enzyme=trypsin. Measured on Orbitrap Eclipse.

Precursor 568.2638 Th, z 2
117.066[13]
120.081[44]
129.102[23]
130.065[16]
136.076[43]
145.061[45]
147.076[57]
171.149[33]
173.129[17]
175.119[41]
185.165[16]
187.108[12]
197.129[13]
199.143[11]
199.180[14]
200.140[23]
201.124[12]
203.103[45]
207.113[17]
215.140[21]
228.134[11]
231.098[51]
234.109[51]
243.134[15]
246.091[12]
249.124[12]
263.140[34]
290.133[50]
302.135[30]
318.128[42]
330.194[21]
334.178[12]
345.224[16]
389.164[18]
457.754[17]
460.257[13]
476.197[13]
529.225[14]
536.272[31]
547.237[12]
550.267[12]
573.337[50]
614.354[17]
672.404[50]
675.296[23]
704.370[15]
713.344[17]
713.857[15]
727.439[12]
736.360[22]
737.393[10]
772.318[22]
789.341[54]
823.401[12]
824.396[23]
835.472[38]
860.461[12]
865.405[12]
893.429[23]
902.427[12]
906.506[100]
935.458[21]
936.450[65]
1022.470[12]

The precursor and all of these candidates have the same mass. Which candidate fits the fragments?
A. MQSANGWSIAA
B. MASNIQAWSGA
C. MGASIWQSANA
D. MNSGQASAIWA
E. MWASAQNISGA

E
b and y ions matched in the spectrum: 0 for A, 3 for B, 0 for C, 2 for D and 9 for E.

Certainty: high, 99%
Peak labels: y2 = 147.076; y3 = 234.109; b2 = 318.128; b3 = 389.164; b4 = 476.197; b5 = 547.237; b6 = 675.296; b7 = 789.341; b8 = 902.427; b5-H2O = 529.225; b7-NH3 = 772.318; a2 = 290.133